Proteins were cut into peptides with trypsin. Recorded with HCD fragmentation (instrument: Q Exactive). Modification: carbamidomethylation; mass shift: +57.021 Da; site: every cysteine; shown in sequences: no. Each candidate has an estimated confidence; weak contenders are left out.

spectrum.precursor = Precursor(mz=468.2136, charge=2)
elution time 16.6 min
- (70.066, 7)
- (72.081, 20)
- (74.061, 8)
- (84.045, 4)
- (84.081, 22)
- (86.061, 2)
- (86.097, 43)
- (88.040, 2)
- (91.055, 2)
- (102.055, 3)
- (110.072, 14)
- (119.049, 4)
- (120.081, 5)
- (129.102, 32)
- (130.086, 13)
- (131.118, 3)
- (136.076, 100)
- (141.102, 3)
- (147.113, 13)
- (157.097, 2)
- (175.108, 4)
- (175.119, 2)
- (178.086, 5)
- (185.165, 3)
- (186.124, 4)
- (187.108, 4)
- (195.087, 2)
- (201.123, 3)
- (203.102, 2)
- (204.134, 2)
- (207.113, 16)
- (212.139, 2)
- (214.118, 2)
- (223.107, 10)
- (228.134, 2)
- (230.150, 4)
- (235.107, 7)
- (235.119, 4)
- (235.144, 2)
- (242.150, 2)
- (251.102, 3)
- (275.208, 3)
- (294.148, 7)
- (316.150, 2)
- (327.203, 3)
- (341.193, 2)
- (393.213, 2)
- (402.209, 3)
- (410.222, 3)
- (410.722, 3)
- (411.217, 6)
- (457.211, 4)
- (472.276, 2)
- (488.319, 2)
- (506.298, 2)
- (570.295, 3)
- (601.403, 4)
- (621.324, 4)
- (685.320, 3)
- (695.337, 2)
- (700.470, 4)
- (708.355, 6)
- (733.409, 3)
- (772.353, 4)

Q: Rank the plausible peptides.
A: YSDLYM[+15.9949]K (0.99)

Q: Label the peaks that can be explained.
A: Imm-K-NH3 84.08 | Imm-L/I 86.10 | Imm-D 88.04 | y1-H2O 129.10 | y1-NH3 130.09 | Imm-Y 136.08 | y1 147.11 | a2 223.11 | y2-CH4SO 230.15 | b2 251.10 | y2 294.15 | internal SDL 316.15 | y3-CH4SO 393.21 | y3 457.21 | y4-CH4SO 506.30 | y4 570.30 | y5-CH4SO 621.32 | y5 685.32 | y6-CH4SO 708.36 | y6 772.35

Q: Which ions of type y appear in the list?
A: y1, y2, y3, y4, y5 and y6.

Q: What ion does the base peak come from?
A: That peak, m/z 136.076, is Imm-Y: the immonium ion of tyrosine.

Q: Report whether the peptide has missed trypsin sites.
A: Zero.

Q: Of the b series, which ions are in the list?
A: b2.